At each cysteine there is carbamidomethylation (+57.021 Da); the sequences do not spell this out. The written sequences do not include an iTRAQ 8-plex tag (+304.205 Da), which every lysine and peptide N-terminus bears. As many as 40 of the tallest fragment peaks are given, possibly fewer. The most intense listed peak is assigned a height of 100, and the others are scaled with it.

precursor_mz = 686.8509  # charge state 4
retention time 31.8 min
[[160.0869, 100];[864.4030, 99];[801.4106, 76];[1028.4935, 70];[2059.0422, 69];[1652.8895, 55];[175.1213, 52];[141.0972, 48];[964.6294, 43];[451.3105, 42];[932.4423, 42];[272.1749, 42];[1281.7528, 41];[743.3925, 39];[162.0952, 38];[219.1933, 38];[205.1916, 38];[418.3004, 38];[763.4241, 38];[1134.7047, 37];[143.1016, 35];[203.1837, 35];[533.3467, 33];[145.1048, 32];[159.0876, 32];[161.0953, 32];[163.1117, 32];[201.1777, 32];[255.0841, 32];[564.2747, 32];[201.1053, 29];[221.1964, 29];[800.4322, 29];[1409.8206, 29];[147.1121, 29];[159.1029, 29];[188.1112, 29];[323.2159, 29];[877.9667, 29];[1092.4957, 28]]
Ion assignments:
y1: 175.1213
y4: 564.2747
y7: 864.4030
y9: 1092.4957
b1: 418.3004
b3: 964.6294
b4++: 533.3467
b6: 1281.7528
b7: 1409.8206
b9: 1652.8895
y9-CH4SO: 1028.4935
b5-H2O: 1134.7047
Ranking:
  LKNTSEQDQPMGGWEM[+15.9949]IR (near certain)
Cleavages seen: 9 of 17
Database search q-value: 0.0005
Organism: Mus musculus
Neutral mass: 2743.374 Da

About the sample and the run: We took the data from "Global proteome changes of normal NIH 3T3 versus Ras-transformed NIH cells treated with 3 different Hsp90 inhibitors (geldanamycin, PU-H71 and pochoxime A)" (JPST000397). Source species: Mus musculus. The sample: material: cultured fibroblast cells; time: 24 h treatment; medium: DMEM with 10% fetal bovine serum; mixed in run: normal NIH-3T3 and Ras-transformed NIH-3T3 cells treated with vehicle (DMSO), geldanamycin, PU-H71 or pochoxime A. The digest was prepared with trypsin. For these measurements the instrument was TripleTOF 5600.